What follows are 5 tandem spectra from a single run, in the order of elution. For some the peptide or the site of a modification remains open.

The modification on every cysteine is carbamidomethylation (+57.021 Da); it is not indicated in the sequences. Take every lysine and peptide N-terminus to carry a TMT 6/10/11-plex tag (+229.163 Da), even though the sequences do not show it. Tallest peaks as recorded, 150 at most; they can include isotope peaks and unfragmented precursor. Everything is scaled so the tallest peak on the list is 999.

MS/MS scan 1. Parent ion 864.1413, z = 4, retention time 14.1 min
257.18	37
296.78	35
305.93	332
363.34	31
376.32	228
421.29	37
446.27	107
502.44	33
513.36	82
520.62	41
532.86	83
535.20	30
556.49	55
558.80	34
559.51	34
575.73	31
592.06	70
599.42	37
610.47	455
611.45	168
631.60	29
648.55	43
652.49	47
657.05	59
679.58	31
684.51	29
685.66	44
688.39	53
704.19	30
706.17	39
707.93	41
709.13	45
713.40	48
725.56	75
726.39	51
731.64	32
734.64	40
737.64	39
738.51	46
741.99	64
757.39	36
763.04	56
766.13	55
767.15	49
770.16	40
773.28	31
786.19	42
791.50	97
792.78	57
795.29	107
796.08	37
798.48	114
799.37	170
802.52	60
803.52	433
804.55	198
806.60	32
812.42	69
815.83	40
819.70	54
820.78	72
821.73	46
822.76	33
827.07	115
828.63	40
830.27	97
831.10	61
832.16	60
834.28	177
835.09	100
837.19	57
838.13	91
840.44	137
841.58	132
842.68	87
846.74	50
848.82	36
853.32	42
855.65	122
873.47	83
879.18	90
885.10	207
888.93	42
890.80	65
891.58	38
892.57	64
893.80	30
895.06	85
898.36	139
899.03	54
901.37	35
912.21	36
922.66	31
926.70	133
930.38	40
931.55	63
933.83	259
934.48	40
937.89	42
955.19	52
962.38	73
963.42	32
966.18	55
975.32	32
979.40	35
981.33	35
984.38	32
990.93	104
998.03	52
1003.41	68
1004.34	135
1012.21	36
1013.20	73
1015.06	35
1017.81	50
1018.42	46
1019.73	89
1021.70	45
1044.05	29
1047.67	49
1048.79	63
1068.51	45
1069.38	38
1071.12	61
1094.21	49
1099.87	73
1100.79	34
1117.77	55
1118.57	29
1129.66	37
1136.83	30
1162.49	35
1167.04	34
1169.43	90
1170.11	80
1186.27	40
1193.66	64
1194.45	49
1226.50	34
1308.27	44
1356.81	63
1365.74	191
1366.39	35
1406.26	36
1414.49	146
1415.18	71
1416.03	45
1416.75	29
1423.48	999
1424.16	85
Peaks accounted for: nothing assigned
What it could be: unidentified
Observed mass: 3452.536 Da

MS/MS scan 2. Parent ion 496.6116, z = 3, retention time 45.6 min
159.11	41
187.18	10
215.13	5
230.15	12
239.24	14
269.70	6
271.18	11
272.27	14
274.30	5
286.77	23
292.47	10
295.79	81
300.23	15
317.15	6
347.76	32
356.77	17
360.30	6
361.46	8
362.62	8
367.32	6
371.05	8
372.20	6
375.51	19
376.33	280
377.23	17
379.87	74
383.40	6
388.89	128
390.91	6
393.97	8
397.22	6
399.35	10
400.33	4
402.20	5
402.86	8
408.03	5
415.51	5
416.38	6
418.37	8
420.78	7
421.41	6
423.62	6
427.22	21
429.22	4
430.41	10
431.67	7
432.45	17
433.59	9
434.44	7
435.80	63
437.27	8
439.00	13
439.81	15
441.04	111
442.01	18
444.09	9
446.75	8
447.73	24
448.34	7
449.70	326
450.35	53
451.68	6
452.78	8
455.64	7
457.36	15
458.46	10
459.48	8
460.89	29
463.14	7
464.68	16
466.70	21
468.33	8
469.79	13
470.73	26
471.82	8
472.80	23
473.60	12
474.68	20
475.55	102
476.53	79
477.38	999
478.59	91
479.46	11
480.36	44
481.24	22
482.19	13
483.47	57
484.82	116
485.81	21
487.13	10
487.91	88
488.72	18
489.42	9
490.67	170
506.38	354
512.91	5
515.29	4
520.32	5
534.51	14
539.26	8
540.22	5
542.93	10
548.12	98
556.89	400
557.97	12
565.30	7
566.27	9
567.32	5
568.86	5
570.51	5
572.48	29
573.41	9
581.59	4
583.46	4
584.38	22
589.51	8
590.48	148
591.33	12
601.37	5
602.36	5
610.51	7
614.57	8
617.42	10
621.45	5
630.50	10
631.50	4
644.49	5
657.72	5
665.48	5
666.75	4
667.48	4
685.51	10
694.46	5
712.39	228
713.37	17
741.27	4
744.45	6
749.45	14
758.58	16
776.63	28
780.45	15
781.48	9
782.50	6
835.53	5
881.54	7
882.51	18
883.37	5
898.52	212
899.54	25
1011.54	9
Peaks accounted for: nothing assigned
What it could be: no confident match
Observed mass: 1486.813 Da

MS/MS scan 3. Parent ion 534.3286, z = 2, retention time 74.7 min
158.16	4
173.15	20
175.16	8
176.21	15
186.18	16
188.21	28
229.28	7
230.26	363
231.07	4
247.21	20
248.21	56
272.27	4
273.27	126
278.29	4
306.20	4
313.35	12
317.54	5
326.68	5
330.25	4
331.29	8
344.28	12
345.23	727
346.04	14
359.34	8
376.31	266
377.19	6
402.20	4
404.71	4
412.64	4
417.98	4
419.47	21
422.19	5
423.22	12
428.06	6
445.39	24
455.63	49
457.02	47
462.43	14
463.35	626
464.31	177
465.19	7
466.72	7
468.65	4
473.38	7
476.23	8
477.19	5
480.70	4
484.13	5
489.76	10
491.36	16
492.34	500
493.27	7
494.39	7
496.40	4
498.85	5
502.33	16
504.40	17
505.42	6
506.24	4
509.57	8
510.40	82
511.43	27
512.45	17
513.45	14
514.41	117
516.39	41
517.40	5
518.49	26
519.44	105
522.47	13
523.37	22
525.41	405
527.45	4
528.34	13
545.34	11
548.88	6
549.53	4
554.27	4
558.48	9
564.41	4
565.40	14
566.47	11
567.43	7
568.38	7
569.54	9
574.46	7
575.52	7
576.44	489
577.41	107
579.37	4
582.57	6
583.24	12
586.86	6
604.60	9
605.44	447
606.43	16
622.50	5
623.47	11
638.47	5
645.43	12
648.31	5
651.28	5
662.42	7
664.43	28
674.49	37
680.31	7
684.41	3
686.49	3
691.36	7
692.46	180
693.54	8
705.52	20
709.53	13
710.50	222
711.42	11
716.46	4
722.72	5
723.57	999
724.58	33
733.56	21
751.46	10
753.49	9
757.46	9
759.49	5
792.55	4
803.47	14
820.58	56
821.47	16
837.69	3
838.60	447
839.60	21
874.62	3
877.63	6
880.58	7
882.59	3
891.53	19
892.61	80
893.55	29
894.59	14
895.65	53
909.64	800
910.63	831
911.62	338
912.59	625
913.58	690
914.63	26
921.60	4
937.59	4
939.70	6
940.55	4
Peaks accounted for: nothing assigned
What it could be: no confident match
Observed mass: 1066.643 Da

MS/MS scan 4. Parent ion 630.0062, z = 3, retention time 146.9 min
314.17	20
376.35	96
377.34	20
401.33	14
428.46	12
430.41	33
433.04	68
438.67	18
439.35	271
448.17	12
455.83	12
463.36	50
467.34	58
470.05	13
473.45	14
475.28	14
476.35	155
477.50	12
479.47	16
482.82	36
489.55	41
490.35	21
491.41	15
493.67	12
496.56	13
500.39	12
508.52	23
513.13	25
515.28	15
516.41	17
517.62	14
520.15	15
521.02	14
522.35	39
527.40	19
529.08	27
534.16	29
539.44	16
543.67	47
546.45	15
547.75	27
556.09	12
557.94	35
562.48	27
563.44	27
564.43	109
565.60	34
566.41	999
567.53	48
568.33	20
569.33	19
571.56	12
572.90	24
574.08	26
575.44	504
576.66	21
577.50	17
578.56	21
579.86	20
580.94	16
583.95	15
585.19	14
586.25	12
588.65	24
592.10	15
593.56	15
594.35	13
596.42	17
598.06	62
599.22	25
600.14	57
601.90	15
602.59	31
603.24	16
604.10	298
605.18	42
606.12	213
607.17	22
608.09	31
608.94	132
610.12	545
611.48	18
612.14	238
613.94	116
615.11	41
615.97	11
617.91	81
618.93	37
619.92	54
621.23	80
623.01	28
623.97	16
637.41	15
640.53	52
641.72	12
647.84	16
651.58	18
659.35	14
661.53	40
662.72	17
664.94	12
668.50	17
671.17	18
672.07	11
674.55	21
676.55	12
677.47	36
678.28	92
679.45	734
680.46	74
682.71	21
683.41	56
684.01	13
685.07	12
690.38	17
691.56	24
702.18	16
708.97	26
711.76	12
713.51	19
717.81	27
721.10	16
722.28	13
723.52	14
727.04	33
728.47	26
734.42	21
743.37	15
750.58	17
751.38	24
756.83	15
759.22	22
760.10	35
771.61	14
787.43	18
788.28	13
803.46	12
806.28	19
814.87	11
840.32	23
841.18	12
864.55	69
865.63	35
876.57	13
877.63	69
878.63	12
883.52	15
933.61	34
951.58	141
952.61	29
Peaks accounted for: nothing assigned
What it could be: unknown
Observed mass: 1886.997 Da

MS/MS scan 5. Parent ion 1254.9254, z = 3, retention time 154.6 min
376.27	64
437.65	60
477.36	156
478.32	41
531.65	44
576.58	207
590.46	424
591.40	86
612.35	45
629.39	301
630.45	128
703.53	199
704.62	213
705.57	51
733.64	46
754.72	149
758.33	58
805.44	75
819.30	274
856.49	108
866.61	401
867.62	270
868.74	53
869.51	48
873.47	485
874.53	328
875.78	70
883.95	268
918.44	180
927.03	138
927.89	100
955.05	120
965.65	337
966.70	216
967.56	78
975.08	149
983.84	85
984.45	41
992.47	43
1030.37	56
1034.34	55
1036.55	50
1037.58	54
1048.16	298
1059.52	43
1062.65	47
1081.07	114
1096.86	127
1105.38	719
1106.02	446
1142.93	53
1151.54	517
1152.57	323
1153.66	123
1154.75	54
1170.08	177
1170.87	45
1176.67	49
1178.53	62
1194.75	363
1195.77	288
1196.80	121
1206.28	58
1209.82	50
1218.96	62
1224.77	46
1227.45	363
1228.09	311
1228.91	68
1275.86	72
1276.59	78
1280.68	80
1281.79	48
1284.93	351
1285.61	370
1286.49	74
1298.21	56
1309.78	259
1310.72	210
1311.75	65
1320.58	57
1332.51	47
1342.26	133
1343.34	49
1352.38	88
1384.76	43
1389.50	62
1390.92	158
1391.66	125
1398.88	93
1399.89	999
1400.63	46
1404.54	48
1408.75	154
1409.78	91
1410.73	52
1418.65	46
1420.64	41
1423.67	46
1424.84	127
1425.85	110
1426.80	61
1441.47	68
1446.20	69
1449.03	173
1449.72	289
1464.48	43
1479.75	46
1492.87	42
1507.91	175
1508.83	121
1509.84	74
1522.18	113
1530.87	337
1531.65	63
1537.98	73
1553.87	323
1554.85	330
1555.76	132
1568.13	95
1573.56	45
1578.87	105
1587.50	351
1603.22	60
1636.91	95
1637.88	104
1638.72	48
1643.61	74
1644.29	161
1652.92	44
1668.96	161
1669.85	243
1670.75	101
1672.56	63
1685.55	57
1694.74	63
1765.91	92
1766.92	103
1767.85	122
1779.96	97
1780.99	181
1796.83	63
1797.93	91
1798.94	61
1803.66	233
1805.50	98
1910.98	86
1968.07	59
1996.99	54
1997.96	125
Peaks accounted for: nothing assigned
What it could be: no reliable match
Observed mass: 3761.754 Da

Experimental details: This one is from Homo sapiens. Sample details: run type: fraction series; strain: Jurkat; material: cells; health: T-cell acute lymphoblastic leukemia cell line; time: 4 hours; tmt channels: vehicle (DMSO) x3, ALV1 1 µM, ALV2 1 µM; fraction: 21. Cleaved with trypsin. Spectra from Orbitrap Fusion Lumos, fragmentation method CID. Fragment m/z values are accurate only to about 0.5.